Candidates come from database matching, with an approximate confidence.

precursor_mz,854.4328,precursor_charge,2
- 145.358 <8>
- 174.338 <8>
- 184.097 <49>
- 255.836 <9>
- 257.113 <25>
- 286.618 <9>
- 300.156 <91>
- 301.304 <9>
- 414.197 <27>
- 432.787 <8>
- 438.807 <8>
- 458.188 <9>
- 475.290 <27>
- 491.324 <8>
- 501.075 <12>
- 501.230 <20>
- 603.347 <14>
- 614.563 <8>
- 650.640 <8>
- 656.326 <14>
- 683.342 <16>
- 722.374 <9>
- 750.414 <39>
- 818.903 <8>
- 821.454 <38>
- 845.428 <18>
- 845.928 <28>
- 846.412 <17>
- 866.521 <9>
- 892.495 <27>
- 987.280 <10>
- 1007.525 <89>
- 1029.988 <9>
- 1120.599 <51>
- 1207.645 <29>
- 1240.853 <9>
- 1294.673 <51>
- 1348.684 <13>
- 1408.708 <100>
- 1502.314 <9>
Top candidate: AK[Succinyl]NSSIDAAFQSLQK - strong, 90%
PTMs: succinylation on K2
Formula: C73H118N20O27
Theoretical neutral mass: 1706.8475 Da
Precursor mass error: +2.1 ppm
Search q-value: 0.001
Protein's organism: Saccharomyces cerevisiae
Measured neutral mass: 1706.851 Da
Termini: one end was not made by the enzyme
Marked peaks: b2 = 300.16, b3 = 414.20, y4 = 475.29, b4 = 501.23, y5 = 603.35, b6-H2O = 683.34, y6 = 750.41, y14++ = 818.90, y7 = 821.45, parent-H2O++ = 845.43, parent-NH3++ = 845.93, y8 = 892.50, y9 = 1007.53, y10 = 1120.60, y11 = 1207.65, y12 = 1294.67, y13 = 1408.71

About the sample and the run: This sample is of Saccharomyces cerevisiae origin. Sample details: material: mitochondria (mitoplasts); genotype: wild type; extract: anti-succinyllysine enrichment. Digestion was done with trypsin. Instrument: LTQ Orbitrap Elite, HCD.